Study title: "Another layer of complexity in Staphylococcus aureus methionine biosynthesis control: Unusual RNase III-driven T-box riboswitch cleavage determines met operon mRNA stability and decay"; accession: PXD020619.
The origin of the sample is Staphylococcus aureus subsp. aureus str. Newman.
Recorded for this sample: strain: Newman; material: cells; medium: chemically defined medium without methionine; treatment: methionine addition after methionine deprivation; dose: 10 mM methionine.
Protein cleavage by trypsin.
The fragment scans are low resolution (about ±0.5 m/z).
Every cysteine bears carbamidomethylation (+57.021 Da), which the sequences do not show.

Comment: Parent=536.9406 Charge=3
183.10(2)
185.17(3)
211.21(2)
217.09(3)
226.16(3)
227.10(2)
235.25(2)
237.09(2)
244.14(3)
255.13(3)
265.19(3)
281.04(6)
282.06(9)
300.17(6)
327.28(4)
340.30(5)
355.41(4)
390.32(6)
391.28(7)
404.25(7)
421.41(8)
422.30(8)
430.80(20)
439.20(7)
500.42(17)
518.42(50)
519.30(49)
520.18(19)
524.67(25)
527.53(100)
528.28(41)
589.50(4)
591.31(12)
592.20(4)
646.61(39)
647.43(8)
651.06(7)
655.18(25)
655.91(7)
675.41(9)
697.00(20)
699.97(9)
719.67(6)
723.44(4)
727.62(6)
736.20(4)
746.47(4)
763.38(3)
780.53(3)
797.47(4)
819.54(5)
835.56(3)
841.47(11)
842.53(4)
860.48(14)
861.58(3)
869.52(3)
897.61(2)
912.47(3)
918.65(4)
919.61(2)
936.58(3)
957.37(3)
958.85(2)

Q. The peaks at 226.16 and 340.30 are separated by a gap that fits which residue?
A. Observed 114.14, residue mass 114.04, matched to asparagine (N).

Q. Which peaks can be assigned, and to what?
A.
226.16  y2 +AK(+8.01)
340.30  y3 +N
841.47  y7
421.41  y7²⁺
655.18  y11²⁺
723.44  y12²⁺ +K(+8.01)
300.17  b2 +YK(+8.01)
646.61  y11-H2O²⁺
282.06  b2-H2O
591.31  y5 or y10²⁺
842.53  y7 isotope

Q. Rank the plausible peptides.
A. {"YK(+8.01)QDPQSYK(+8.01)DNAK(+8.01)": 0.99}

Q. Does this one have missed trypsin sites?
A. Zero missed sites.

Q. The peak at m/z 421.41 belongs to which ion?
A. The m/z 421.41 peak is y7²⁺, meaning the last 7 residues (SYKDNAK), charge 2+.

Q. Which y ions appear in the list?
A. y2, y3, y7, y11 and y12.

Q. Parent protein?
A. Uncharacterized protein (NWMN_1645, A0A0H3K8U0), residues 38 to 50.